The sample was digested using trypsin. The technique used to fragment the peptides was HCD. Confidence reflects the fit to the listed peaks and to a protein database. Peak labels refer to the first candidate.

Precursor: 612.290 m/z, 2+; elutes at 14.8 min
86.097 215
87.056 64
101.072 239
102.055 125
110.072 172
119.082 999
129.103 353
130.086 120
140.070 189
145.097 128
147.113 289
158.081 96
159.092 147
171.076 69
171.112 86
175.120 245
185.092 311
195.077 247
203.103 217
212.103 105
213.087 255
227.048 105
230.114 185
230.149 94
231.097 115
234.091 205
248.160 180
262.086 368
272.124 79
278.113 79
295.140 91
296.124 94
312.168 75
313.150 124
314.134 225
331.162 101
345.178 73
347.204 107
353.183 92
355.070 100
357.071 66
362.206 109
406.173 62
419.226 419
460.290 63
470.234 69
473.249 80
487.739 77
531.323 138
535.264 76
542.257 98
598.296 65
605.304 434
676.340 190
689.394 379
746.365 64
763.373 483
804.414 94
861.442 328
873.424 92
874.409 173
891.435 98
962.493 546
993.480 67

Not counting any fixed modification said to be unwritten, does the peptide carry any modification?
Yes (carbamidomethylation on C2).

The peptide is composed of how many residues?
12 amino acid residues.

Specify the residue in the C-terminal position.
Arginine [R].

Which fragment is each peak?
y1+ at 175.120; y3+ at 347.204; y4+ at 460.290; y5+ at 531.323; y7+ at 689.394; y8+ at 804.414; y9+ at 861.442; y10+ at 962.493; b2+ at 262.086; a2+ at 234.091; internal GTA-H2O at 212.103; internal GTA at 230.114; immonium L/I at 86.097

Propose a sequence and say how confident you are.
TC[Carbamidomethyl]TGDGTALTAR
Match confidence: very strong
Alternative assignments: -
Likely also present: ETTQSAWGNTK [z=2] - y1+ at 147.113; b2+ at 231.097; y2+ at 248.160; y3+ at 362.206; y4+ at 419.226; y5+ at 605.304; y6+ at 676.340; y7+ at 763.373; y8+ at 891.435